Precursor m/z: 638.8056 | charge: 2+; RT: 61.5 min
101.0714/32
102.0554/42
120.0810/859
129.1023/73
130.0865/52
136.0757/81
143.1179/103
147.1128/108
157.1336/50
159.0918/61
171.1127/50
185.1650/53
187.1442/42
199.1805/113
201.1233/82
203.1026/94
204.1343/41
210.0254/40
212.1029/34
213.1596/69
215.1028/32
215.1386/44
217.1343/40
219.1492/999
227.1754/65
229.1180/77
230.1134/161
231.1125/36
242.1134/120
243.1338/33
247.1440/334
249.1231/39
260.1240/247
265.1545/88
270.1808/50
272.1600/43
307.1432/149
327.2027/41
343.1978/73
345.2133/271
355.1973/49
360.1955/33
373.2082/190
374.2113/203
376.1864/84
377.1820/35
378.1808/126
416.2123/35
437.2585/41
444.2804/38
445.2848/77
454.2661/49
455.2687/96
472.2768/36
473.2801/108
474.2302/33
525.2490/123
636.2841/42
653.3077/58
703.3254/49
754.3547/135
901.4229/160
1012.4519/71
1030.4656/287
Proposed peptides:
1. FVEFTQFAC(cam)K (99%)
Modified residues: carbamidomethylation on C9; Calculated monoisotopic mass: 1275.5958 Da; Precursor mass error: +0.7 ppm; Intensity explained: 58%; Bonds covered: 8 of 9; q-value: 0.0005; Species: Porites lobata; Peptide ends: one end was not made by the enzyme; Order taken from the database: F1-V2
Fragment matches:
101.0714/32 imm Q
102.0554/42 imm E
120.0810/859 imm F
129.1023/73 y1-H2O
130.0865/52 y1-NH3
136.0757/81 n/a
143.1179/103 n/a
147.1128/108 y1
157.1336/50 n/a
159.0918/61 n/a
171.1127/50 n/a
185.1650/53 n/a
187.1442/42 n/a
199.1805/113 n/a
201.1233/82 int VE-CO
203.1026/94 n/a
204.1343/41 n/a
210.0254/40 n/a
212.1029/34 int TQ-H2O
213.1596/69 n/a
215.1028/32 n/a
215.1386/44 n/a
217.1343/40 n/a
219.1492/999 a2
227.1754/65 n/a
229.1180/77 int VE
230.1134/161 int TQ
231.1125/36 int FT-H2O
242.1134/120 n/a
243.1338/33 n/a
247.1440/334 b2
249.1231/39 int FT
260.1240/247 n/a
265.1545/88 n/a
270.1808/50 n/a
272.1600/43 n/a
307.1432/149 y2
327.2027/41 n/a
343.1978/73 n/a
345.2133/271 n/a
355.1973/49 n/a
360.1955/33 n/a
373.2082/190 n/a
374.2113/203 n/a
376.1864/84 b3
377.1820/35 int FTQ
378.1808/126 y3
416.2123/35 n/a
437.2585/41 n/a
444.2804/38 n/a
445.2848/77 n/a
454.2661/49 n/a
455.2687/96 n/a
472.2768/36 n/a
473.2801/108 n/a
474.2302/33 n/a
525.2490/123 y4
636.2841/42 y5-NH3
653.3077/58 y5
703.3254/49 n/a
754.3547/135 y6
901.4229/160 y7
1012.4519/71 y8-H2O
1030.4656/287 y8

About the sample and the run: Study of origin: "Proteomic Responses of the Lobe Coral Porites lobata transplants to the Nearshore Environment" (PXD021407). The sample under study is from Porites lobata. Coral host S9 fraction in 6 M urea, centrifuged to remove zooxanthellae; reduced, alkylated, trypsin-digested; nanoLC C18 (5-35% acetonitrile, 90 min) on Q Exactive, top-20 DDA, triplicate injections, QC every 5th injection. Recorded for this sample: material: coral fragment; extract: host S9 post-mitochondrial protein fraction, tryptic digest. Proteolysis: trypsin. Mass spectrometer Q Exactive, fragmentation HCD.